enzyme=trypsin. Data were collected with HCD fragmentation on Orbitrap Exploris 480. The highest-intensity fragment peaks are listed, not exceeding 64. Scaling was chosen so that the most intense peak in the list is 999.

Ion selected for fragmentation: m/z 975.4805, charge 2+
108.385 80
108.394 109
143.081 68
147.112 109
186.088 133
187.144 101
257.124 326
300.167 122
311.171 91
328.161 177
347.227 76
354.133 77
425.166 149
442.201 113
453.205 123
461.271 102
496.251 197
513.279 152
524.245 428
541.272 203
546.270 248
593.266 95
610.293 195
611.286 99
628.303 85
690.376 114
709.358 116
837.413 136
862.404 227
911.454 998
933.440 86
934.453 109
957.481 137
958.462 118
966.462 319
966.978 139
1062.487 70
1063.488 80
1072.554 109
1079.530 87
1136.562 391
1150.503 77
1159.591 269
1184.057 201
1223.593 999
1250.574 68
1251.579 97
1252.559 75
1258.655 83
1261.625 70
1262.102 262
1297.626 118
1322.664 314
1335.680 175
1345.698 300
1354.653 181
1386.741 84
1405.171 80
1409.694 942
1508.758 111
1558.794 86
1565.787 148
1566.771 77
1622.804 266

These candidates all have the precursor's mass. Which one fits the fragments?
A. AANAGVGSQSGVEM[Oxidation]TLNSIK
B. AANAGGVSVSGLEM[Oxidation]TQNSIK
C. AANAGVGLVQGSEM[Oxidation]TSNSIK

The answer is B, AANAGGVSVSGLEM[Oxidation]TQNSIK.

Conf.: near certain
Assigned peaks:
y(1): 147.112
y(3): 347.227
y(4): 461.271
y(6): 690.376
y(7): 837.413
y(8): 966.462
y(9): 1079.530
y(10): 1136.562
y(11): 1223.593
y(12): 1322.664
y(13): 1409.694
y(14): 1508.758
y(15): 1565.787
y(16): 1622.804
b(2): 143.081
b(3): 257.124
b(4): 328.161
b(6): 442.201
b(7): 541.272
b(8): 628.303
y(10)-CH4SO: 1072.554
y(11)-CH4SO: 1159.591
y(12)-CH4SO: 1258.655
y(13)-CH4SO: 1345.698
y(16)-CH4SO: 1558.794
b(7)-NH3: 524.245
b(8)-H2O: 610.293
b(9)-H2O: 709.358
a(4): 300.167
a(7): 513.279
precursor-NH3 2+: 966.978
int AN: 186.088